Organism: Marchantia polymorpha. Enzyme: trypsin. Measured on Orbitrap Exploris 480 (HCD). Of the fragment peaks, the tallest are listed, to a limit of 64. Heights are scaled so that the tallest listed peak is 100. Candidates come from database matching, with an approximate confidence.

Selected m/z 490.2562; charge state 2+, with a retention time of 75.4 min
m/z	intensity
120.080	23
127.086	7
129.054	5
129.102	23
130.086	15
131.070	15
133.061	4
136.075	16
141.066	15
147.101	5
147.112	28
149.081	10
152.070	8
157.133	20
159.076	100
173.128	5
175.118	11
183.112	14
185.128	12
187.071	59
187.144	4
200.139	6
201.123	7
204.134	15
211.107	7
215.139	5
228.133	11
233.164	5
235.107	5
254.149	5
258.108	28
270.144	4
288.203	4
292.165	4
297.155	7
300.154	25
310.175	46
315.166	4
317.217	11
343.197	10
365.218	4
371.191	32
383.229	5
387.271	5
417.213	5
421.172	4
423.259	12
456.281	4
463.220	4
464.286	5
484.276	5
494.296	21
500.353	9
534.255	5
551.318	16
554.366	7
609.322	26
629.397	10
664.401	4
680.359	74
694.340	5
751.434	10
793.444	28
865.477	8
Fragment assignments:
ion	m/z
a2	159.076
y6	680.359
b2	187.071
y2	310.175
b4	371.191
y7	793.444
internal-ADA	258.108
y1	147.112
y5	609.322
b3	300.154
y1-H2O	129.102
y4	494.296
internal-AL-CO	157.133
imm Y	136.075
y1-NH3	130.086
y3	423.259
internal-AL	185.128
a4	343.197
y2-H2O	292.165
internal-DALY	463.220
Plausible peptides: {"DALADALYK": "99%"}
Elemental formula: C44H70N10O15 | Calculated mass: 978.5022 Da | Error: -4.5 ppm | Explained intensity: 64% | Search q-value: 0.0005 | Neutral mass: 978.498 Da | Stretches of unproven order: D1-A2
Likely co-fragmented peptide: LNSISFLGK (2+, m/z 489.78): y2 204.134, b2 228.133, b3 315.166, y3 317.217, y4 464.286, y5 551.318, y6 664.401, y7 751.434, y8 865.477